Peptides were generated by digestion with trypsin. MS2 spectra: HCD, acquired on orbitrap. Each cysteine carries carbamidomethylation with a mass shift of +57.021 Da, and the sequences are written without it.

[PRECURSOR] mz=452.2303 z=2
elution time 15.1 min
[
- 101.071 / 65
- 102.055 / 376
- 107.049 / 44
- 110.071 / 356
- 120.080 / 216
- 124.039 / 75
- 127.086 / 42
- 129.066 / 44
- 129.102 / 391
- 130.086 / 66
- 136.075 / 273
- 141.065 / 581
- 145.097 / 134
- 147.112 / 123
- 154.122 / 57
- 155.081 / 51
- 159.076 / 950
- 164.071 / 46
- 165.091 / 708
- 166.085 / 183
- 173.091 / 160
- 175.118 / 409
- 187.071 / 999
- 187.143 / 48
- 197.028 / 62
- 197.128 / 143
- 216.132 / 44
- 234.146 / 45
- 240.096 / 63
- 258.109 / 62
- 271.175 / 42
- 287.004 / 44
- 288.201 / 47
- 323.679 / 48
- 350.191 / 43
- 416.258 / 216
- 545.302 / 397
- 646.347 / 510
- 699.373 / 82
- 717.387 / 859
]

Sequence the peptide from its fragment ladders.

The 2+ precursor at m/z 452.2303 corresponds to a neutral mass of 902.446 Da.

Reading the y ions from the C-terminus, with water plus a proton (19.018) as the start:
y1 175.118: +156.100 = R
y2 288.201: +113.083 = L/I
y3 416.258: +128.057 = Q
y4 545.302: +129.044 = E
y5 646.347: +101.045 = T
y6 717.387: +71.040 = A
From the last y ion up to MH+: 186.07 = tentatively W, or A + D, or E + G, order unknown

Reading from the N-terminal end, the b series starts at a proton (1.007):
b ion 187.071: +186.064 = tentatively W, or A + D, or E + G, order unknown
b ion 258.109: +71.038 = A

From these steps alone: <186.064>ATEQLR. Each L may be isoleucine.

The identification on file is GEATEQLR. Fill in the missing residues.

GE weighs 186.064, for the gap of 186.064.
Total: 902.446 Da calculated, 902.446 Da from the precursor.

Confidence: secure, 99%
Fragment assignments: 175.118 -> y1+; 288.201 -> y2+; 416.258 -> y3+; 545.302 -> y4+; 646.347 -> y5+; 323.679 -> y5++; 717.387 -> y6+; 187.071 -> b2+; 258.109 -> b3+; 271.175 -> y2-NH3+; 699.373 -> y6-H2O+; 350.191 -> y6-H2O++; 240.096 -> b3-H2O+; 159.076 -> a2+; 145.097 -> AT-CO internal; 155.081 -> AT-H2O internal; 173.091 -> AT internal; 101.071 -> imm(Q); 102.055 -> imm(E)